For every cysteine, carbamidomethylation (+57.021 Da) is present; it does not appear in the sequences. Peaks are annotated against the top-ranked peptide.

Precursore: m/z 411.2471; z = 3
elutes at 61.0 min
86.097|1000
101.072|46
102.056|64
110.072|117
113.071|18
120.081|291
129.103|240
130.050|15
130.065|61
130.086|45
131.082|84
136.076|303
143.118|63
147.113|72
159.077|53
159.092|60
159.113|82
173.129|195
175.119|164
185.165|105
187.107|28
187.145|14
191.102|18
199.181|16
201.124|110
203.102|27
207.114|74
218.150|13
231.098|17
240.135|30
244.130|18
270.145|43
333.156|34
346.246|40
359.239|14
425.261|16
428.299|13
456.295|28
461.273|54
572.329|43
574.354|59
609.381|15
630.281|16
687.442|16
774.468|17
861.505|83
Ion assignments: 86.10 [imm. L/I] | 129.10 [y1-H2O] | 201.12 [y2-NH3] | 131.08 [a2] | 861.51 [y8] | 159.11 [internal SV-CO] | 147.11 [y1] | 574.35 [y5] | 461.27 [y4] | 159.08 [b2] | 130.09 [y1-NH3] | 346.25 [y3] | 240.14 [b3-H2O] | 187.11 [internal SV] | 244.13 [internal DK] | 774.47 [y7] | 687.44 [y6] | 218.15 [y2]
Shortlist:
1. ASVISSLLDKAK (0.99)
Calculated mass: 1230.7184 Da; Precursor mass error: +0.9 ppm; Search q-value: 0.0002

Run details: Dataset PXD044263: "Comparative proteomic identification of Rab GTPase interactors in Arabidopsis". Sample organism: Arabidopsis thaliana. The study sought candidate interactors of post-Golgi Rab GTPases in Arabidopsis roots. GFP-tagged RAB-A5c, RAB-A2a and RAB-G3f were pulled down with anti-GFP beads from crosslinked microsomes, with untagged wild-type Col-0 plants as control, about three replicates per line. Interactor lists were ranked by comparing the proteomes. Conditions of this sample: strain: Col-0; material: roots; treatment: naphthyl acetic acid; dose: 5 µM; time: 3 days after treatment (17 days growth); medium: 0.3x Murashige and Skoog, 1% sucrose, liquid; extract: anti-GFP co-immunoprecipitation of crosslinked microsomes. Digestion was done with trypsin. Note that the instrument was Q Exactive.